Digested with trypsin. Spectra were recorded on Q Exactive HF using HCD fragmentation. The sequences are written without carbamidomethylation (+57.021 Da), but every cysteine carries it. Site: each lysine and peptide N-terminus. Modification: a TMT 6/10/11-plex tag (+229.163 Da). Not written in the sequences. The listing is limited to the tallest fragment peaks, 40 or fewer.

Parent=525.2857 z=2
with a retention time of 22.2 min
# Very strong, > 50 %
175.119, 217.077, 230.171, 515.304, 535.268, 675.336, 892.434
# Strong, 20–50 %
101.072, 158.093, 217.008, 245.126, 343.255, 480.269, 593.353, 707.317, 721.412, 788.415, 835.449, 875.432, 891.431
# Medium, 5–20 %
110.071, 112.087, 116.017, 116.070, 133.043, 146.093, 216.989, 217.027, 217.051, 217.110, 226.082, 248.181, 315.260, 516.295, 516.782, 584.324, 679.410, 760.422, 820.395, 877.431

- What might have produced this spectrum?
  LGDCISR - fairly confident, 90%

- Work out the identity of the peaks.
  112.09 imm. R-NH3, 133.04 imm. C(cam), 158.09 y1-NH3, 175.12 y1, 230.17 tag ion, 245.13 y2-NH3, 315.26 a1, 343.26 b1, 515.30 b3, 535.27 y4, 675.34 b4, 707.32 y6, 760.42 a5, 788.42 b5

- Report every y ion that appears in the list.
  y1, y4 and y6.

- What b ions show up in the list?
  b1, b3, b4 and b5.